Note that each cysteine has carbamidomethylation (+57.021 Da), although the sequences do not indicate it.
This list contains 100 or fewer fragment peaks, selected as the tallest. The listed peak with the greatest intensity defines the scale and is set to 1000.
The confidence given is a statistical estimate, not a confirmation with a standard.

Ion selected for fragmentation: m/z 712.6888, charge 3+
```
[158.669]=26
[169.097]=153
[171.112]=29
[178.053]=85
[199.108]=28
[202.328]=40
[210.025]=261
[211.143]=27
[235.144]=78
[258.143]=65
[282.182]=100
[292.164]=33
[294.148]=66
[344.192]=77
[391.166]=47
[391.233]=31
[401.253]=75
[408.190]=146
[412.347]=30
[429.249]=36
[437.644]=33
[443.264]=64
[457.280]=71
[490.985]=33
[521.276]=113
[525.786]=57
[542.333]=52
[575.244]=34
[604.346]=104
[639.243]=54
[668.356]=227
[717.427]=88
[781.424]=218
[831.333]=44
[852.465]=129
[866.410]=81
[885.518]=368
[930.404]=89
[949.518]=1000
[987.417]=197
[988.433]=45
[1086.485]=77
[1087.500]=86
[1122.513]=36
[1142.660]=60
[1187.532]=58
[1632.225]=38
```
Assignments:
294.148,y2 +M[+15.9949]K
408.190,y3 +N
521.276,y4 +I
781.424,y6 +LF
852.465,y7 +A
949.518,y8 +P
525.786,y9²⁺ +T
292.164,b2 +YK
831.333,b7
930.404,b8 +V
987.417,b9 +G
1086.485,b10 +V
1187.532,b11 +T
344.192,y3-CH4SO
391.166,y3-NH3
457.280,y4-CH4SO
604.346,y5-CH4SO
717.427,y6-CH4SO
885.518,y8-CH4SO
1142.660,y11-CH4SO
169.097,internal PA
171.112,internal TP-CO
199.108,internal TP
258.143,internal GVT
282.182,internal PAL
429.249,internal PALF
542.333,internal PALFI
Top candidate: YKGDGM[+15.9949]YVGVTPALFINM[+15.9949]K (99%)
PTMs: oxidation on M6 and oxidation on M18; Chemical formula: C97H150N22O28S2; Matched intensity: 72%; Cleavages seen: 11 of 18; Species: Flavobacterium johnsoniae

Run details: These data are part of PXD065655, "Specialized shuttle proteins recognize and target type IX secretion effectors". The sample derives from Flavobacterium johnsoniae. Sample conditions: strain: CJ1827 (streptomycin-resistant derivative of ATCC 17061); material: cell lysate; medium: Casitone Yeast Extract (CYE); extract: anti-GFP co-immunoprecipitation after DSSO cross-linking. Digested with trypsin. Which instrument? Q Exactive Plus. Fragments with a clear isotope pattern were recalculated as singly charged ions.